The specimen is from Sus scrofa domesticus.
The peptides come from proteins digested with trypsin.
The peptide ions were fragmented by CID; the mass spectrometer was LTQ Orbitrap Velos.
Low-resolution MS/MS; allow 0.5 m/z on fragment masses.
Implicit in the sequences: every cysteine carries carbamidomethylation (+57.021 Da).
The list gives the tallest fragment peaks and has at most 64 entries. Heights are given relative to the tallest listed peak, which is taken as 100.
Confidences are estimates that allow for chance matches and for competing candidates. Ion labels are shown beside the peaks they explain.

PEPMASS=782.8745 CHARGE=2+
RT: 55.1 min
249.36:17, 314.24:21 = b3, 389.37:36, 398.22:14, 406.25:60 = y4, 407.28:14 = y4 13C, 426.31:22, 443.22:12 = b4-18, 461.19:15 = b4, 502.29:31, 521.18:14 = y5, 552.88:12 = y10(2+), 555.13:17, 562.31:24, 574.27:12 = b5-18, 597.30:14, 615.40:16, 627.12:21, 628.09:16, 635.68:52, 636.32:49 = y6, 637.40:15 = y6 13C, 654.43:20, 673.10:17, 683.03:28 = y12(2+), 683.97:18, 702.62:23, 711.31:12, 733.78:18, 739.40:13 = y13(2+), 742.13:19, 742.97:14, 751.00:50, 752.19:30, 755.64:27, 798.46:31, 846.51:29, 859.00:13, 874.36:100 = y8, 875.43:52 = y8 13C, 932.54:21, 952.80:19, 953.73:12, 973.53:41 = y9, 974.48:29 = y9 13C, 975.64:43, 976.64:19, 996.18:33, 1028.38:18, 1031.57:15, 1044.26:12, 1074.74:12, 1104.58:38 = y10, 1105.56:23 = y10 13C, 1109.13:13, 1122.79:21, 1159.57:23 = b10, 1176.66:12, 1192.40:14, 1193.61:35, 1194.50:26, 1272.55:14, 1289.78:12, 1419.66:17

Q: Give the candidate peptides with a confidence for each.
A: SLLFMVTHDDGSSR (99%)

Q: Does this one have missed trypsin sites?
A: None.

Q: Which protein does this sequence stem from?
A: FAM3 metabolism regulating signaling molecule B (FAM3B, A0A4X1TGY2), residues 177 to 190 (other genes whose proteins hold it: 17).

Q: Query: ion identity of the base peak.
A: m/z 874.36 corresponds to y8, i.e. the last 8 residues (THDDGSSR), charge 1+.